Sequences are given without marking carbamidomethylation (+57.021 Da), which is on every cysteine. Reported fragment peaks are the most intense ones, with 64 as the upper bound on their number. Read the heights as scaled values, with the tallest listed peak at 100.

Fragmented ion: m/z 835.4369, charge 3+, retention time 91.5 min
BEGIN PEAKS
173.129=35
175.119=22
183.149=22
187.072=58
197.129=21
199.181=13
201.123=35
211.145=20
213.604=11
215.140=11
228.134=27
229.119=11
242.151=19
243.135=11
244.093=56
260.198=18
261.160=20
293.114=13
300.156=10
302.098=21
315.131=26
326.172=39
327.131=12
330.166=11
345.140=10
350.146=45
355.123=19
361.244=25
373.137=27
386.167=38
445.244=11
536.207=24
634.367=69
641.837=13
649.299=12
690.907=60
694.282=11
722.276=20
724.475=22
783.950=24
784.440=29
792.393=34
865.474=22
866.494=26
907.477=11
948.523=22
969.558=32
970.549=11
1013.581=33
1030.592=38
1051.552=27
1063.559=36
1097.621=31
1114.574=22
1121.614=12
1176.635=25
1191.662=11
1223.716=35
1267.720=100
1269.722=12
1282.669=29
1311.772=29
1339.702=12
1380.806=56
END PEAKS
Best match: [+42.0106]-FGRADGEYWLGLQNMHLLTLK (prob. 90%)
Formula: C115H174N30O31S
Explained intensity: 35%
Organism: Homo sapiens
Neutral mass: 2503.289 Da
Order not fixed by the main ion series: F1-R3, A4-E7, G11-L12, N14-M15, H16-L18, L20-K21
Peak identities:
244.093  int ADG
260.198  y2
302.098  int DGE
361.244  y3
373.137  int ADGE
634.367  y11++
690.907  y12++
724.475  y6
783.950  y13++
865.474  y14++
969.558  y8
1051.552  y18++
1097.621  y9
1267.720  y11
1380.806  y12

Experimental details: Species of origin: Homo sapiens. MS/MS fragmentation: HCD.